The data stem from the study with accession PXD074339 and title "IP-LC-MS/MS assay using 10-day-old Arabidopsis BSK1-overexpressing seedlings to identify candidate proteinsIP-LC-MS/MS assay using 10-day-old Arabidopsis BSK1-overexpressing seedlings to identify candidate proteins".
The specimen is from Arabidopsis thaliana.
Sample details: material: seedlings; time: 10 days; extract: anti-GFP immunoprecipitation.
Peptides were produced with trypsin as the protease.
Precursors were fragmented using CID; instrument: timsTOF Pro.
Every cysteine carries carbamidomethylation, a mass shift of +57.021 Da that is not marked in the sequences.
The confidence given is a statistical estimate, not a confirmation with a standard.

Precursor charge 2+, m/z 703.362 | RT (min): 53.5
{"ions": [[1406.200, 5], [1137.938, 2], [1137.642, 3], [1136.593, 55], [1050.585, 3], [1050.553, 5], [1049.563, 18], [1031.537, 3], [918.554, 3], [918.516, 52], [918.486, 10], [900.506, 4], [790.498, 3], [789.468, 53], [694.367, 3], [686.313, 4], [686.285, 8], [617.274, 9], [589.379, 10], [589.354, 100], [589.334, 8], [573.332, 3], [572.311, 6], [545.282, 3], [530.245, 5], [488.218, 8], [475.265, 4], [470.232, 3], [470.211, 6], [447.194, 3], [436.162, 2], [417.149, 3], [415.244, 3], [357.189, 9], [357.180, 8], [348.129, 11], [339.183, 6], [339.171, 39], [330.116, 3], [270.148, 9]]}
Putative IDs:
  [Acetyl]-GAVSMESLPLGFR [highly likely]
Elemental formula: C62H100N16O19S
Calculated mass: 1404.7071 Da
Explained intensity: 80%
Backbone bonds with an ion: 5 of 12
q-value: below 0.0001
Neutral mass: 1404.709 Da
Explained peaks:
270.148	b3
330.116	internal-SME-H2O
339.171	b4-H2O
348.129	internal-SME
357.180	b4
447.194	internal-VSME
470.211	b5-H2O
475.265	y4-NH3
488.218	b5
589.354	y5
617.274	b6
686.285	b7-H2O
694.367	precursor-H2O^2+
789.468	y7
900.506	y8-H2O
918.516	y8
1031.537	y9-H2O
1049.563	y9
1136.593	y10